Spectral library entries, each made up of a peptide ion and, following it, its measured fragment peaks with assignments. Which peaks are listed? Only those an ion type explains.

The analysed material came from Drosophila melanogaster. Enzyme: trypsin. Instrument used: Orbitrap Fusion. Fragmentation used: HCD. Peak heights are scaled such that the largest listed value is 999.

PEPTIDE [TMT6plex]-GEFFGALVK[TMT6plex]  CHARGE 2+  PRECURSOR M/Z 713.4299
120.08 87 immonium F
230.17 999 intact tag
259.20 40 a1
287.19 130 b1
376.28 816 y1
388.24 207 a2
416.23 507 b2
475.34 324 y2
535.31 207 a3
563.30 348 b3
588.43 246 y3
659.46 114 y4
682.38 190 a4
704.42 51 parent-18(2+)
710.37 252 b4
716.49 306 y5
767.39 325 b5
810.43 214 a6
838.43 618 b6
863.56 220 y6
923.52 101 a7
951.51 467 b7
1010.62 150 y7
1022.59 35 a8
1050.58 221 b8
1139.67 46 y8
Reliability: 0.99

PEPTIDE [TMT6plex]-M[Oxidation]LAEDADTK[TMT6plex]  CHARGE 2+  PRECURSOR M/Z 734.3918
230.17 332 intact tag
376.28 112 y1
377.21 62 b1
426.29 90 b2-64
477.32 377 y2
490.29 22 b2
497.33 73 b3-64
561.33 14 b3
592.35 53 y3
626.37 68 b4-64
663.39 173 y4
702.39 999 parent-64(2+)
741.40 190 b5-64
778.41 73 y5
805.40 19 b5
812.44 35 b6-64
907.46 63 y6
927.46 212 b7-64
978.49 100 y7
991.46 19 b7
1028.51 23 b8-64
1091.58 72 y8
Reliability: 0.99

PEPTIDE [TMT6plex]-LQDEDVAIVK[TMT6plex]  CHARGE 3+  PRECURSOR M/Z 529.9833
157.13 62 internal AI-28
185.13 23 internal AI
227.07 16 internal DE-18
230.17 110 intact tag
245.08 34 internal DE
315.26 24 a1
342.09 10 internal DED-18
343.25 84 b1
359.25 10 y1-17
360.10 21 internal DED
376.28 484 y1
471.31 114 b2
475.34 736 y2
569.31 19 b3-17
586.34 188 b3
588.43 264 y3
659.47 178 y4
687.39 15 a4
698.36 13 b4-17
715.38 86 b4
812.40 19 b5-18
830.41 999 b5
901.48 32 a6
929.48 206 b6
972.52 23 a7
1000.52 221 b7
1113.60 10 b8
Reliability: 0.99

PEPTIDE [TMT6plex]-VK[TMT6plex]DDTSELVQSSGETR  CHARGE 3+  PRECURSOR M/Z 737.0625
158.09 87 y1-17
175.12 272 y1
230.17 436 intact tag
259.14 149 y2-17
276.17 634 y2
301.24 118 a1
329.24 128 b1
401.26 472 b3(2+)
458.78 925 b4(2+)
462.23 89 y4
509.30 97 b5(2+)
543.81 51 b6-18(2+)
549.26 151 y5
552.82 195 b6(2+)
608.33 103 b7-18(2+)
617.34 999 b7(2+)
636.29 386 y6
673.88 574 b8(2+)
674.38 652 b8(2+)+i
723.42 207 b9(2+)
723.92 262 b9(2+)+i
731.39 149 parent-17(3+)
746.34 84 y7-18
747.32 126 y7-17
764.35 492 y7
787.45 80 b10(2+)
787.95 137 b10(2+)+i
801.52 44 b3
863.42 353 y8
916.55 81 b4
976.51 210 y9
1105.55 68 y10
1106.55 73 y10+i
1192.58 86 y11
1205.68 52 a7
1233.67 109 b7
1234.68 121 b7+i
1293.63 219 y12
1294.63 274 y12+i
1346.76 57 b8
1347.76 68 b8+i
1408.66 104 y13
1409.66 147 y13+i
Reliability: 0.99